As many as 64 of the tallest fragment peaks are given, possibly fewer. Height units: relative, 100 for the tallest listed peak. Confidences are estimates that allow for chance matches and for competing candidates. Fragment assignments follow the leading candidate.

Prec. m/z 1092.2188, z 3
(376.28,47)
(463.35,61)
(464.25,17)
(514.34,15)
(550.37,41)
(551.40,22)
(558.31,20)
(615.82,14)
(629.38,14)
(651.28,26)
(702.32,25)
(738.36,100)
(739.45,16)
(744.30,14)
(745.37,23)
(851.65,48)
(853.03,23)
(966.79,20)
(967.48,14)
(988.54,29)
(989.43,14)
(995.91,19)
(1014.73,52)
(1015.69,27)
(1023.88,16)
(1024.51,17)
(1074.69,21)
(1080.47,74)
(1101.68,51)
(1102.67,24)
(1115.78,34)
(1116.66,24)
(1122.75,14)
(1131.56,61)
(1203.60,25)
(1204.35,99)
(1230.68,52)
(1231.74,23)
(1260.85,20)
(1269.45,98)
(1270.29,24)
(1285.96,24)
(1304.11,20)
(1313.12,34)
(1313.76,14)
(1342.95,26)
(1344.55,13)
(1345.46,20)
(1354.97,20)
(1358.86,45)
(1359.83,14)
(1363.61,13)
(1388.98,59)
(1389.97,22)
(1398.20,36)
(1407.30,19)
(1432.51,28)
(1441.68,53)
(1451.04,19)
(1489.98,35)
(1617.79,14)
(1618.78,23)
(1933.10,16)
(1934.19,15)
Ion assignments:
| m/z | ion |
|---|---|
| 376.28 | y1 |
| 463.35 | y2 |
| 464.25 | y2+i |
| 550.37 | y3 |
| 558.31 | b3 or y8^2 |
| 629.38 | b4 |
| 651.28 | y4 |
| 738.36 | y5 |
| 739.45 | y5+i |
| 744.30 | b5 |
| 851.65 | y6 |
| 853.03 | b13^2 |
| 988.54 | b7 |
| 989.43 | b7+i |
| 995.91 | b16^2 |
| 1014.73 | y7 |
| 1015.69 | y7+i |
| 1080.47 | b18^2 |
| 1101.68 | b8 |
| 1102.67 | b8+i |
| 1115.78 | y8 |
| 1116.66 | y8+i |
| 1203.60 | b20-18^2 |
| 1230.68 | b9 |
| 1231.74 | b9+i |
| 1269.45 | b21^2 |
| 1285.96 | y10 |
| 1313.12 | b22^2 |
| 1342.95 | y11 |
| 1358.86 | b10 |
| 1359.83 | b10+i |
| 1363.61 | b23^2 |
| 1489.98 | b11 |
| 1617.79 | b12 |
| 1933.10 | b15 |
| 1934.19 | b15+i |
Possible identities:
1. (tmt)-QTVADEDIEQMQSDLGGLTYLSTSSK(tmt) (confident)
PTMs: a TMT 6/10/11-plex tag on the N-terminus and a TMT 6/10/11-plex tag on K26
Theoretical neutral mass: 3273.6328 Da
Error: +0.5 ppm
Intensity explained: 62%
Bonds covered: 19 of 25
Protein match: GTP-binding protein YPTM1 (PAPYR_11336, A0ABQ8U6T4)
Residues: 188-213
Species: Paratrimastix pyriformis
Neutral mass: 3273.635 Da

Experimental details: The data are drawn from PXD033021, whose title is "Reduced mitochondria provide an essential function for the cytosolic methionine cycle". Taxon: Paratrimastix pyriformis. Conditions of this sample: material: cells; tmt channels: differential centrifugation subcellular fractions (LOPIT). Proteins were digested with trypsin. Instrument used: Orbitrap Fusion. Fragmentation used: CID. MS2 resolution: low (0.5 m/z tolerance).